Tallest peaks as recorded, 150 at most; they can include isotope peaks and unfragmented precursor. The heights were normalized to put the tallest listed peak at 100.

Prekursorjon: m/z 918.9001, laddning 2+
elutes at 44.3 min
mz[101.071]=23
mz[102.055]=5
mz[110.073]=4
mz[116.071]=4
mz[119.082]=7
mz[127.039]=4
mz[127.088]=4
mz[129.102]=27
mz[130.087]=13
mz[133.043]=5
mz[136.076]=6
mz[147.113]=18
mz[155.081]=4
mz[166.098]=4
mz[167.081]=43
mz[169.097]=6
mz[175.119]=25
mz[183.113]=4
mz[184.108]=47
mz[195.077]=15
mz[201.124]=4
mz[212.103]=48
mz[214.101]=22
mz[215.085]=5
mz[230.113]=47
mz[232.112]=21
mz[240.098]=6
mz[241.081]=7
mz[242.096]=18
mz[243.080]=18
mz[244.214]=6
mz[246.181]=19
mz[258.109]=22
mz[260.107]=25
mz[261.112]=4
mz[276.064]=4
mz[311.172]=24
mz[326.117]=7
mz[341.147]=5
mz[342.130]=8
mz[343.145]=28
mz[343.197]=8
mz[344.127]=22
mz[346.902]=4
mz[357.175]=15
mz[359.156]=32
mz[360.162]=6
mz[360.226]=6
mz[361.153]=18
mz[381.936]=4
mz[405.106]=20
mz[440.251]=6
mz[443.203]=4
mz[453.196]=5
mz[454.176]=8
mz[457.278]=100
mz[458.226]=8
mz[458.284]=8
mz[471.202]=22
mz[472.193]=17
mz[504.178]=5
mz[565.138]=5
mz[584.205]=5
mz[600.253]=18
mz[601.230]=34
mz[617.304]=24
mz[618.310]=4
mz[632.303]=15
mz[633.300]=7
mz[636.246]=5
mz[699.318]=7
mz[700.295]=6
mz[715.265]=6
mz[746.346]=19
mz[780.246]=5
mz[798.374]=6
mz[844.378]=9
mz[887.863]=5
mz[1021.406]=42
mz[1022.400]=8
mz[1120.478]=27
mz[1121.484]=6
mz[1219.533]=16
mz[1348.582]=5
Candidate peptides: {"QMTQEVVC(cam)DEC(cam)PNVK": "99%"}
PTMs: carbamidomethylation on C8 and carbamidomethylation on C11
Formula: C73H121N21O28S3
Backbone bonds with an ion: 12 of 14
Protein match: DnaJ homolog subfamily B member 11 (DNAJB11, Q9UBS4)
Protein positions: 186-200
Precursor neutral mass: 1835.786 Da
Ion assignments: 101.07 = a1, 102.06 = immonium E, 129.10 = y1-H2O, 130.09 = y1-NH3, 133.04 = immonium C(cam), 147.11 = y1, 184.11 = PN-CO internal, 212.10 = PN internal, 230.11 = TQ internal, 232.11 = a2, 240.10 = QE-H2O internal, 242.10 = b2-H2O, 243.08 = b2-NH3, 246.18 = y2, 258.11 = QE internal, 260.11 = b2, 261.11 = b2 iso1, 276.06 = C(cam)D internal, 311.17 = PNV internal, 341.15 = TQE-H2O internal, 343.15 = b3-H2O, 343.20 = y3-NH3, 344.13 = b3-NH3, 357.18 = QEV internal, 359.16 = TQE internal, 360.16 = TQE internal iso1, 360.23 = y3, 361.15 = b3, 405.11 = C(cam)DE internal, 440.25 = y4-NH3, 457.28 = y4, 458.23 = TQEV internal, 458.28 = y4 iso1, 471.20 = b4-H2O, 472.19 = b4-NH3, 504.18 = VC(cam)DE internal, 565.14 = C(cam)DEC(cam) internal, 600.25 = b5-H2O, 601.23 = b5-NH3, 617.30 = y5, 618.31 = y5 iso1, 699.32 = b6-H2O, 700.30 = b6-NH3, 746.35 = y6, 798.37 = b7-H2O, 1021.41 = y8, 1120.48 = y9, 1121.48 = y9 iso1, 1219.53 = y10, 1348.58 = y11

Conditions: Origin (species): Homo sapiens. Recorded for this sample: material: primary macrophages; treatment: influenza A virus infection (H3N2 Udorn); time: 6 h; extract: phosphopeptide enrichment (iron affinity); method: Q Exactive positive DDA top10 HCD, 110 min gradient. Fragmented using HCD.